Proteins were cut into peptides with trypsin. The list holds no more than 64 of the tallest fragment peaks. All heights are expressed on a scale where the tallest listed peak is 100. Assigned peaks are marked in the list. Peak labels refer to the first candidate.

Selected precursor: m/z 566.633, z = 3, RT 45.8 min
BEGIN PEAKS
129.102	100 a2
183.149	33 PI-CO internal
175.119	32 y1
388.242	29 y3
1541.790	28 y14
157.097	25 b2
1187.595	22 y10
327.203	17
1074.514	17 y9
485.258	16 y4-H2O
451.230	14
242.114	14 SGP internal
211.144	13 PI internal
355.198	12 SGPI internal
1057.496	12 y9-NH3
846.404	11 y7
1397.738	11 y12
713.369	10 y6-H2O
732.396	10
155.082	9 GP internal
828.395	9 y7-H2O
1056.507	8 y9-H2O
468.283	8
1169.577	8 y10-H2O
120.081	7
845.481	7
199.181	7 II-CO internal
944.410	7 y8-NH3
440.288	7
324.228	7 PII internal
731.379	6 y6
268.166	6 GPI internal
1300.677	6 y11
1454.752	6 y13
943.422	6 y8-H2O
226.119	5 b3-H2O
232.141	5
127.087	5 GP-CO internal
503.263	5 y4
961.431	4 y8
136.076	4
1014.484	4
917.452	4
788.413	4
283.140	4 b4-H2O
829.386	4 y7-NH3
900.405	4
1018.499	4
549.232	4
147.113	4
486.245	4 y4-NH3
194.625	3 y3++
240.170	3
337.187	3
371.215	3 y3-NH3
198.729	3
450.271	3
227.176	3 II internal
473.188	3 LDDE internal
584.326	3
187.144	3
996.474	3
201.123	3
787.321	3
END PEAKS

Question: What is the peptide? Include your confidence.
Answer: GVSGPIILDDEVN(deam)GRR
Posterior probability: 99%
Could also be: n/a

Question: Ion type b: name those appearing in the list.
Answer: b2.

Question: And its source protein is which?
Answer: Major egg antigen (A0A5K4F2D7), residues 258 to 273.

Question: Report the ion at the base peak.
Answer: m/z 129.102: a2, the first 2 residues (GV), charge 1+, minus CO.